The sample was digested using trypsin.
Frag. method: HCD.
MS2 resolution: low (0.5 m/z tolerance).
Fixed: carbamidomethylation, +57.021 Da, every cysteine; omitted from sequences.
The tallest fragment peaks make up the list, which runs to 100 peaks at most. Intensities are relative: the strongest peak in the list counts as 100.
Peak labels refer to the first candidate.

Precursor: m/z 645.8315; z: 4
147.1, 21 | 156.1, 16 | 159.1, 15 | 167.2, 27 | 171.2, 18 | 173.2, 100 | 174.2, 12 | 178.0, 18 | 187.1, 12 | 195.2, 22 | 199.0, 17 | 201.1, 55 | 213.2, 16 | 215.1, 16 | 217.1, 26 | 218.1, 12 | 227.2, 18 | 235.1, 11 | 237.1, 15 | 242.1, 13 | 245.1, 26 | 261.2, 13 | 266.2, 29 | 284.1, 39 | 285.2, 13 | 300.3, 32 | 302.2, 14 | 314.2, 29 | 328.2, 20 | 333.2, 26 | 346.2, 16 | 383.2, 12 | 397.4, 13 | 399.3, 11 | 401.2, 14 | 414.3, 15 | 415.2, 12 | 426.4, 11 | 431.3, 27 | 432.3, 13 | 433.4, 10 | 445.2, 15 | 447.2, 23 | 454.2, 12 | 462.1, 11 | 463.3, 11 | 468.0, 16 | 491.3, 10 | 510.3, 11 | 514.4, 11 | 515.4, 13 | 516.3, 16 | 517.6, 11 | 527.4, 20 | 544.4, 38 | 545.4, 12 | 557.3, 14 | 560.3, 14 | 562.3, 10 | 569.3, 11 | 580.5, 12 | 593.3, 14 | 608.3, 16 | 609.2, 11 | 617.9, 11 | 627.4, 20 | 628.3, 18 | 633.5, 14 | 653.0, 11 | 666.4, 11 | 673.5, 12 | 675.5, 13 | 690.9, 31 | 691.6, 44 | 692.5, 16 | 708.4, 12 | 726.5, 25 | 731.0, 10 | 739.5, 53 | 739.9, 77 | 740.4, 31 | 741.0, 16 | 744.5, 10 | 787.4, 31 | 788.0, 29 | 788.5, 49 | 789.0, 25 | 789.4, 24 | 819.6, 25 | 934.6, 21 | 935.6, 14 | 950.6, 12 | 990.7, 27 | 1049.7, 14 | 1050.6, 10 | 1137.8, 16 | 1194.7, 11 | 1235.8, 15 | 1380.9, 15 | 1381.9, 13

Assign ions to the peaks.
147.1 = y1 | 173.2 = a2 | 201.1 = b2 | 266.2 = y2-H2O | 284.1 = y2 | 300.3 = b3 | 399.3 = b4 | 414.3 = y3-NH3 | 431.3 = y3 | 468.0 = y7++ | 514.4 = b5 | 527.4 = y4-NH3 | 544.4 = y4 | 545.4 = y4 13C | 673.5 = y5-H2O | 690.9 = y11++ | 739.5 = y12++ | 788.0 = y13++ | 819.6 = y6 | 934.6 = y7 | 935.6 = y7 13C | 1049.7 = y8 | 1050.6 = y8 13C

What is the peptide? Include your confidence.
1. SLVVDETYVPPPFSDDKFIFHK [99%]

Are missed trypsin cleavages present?
1 missed, following K17.

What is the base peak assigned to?
m/z 173.2 is due to a2, that is, the first 2 residues (SL), charge 1+, minus CO.

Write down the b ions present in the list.
b2, b3, b4 and b5.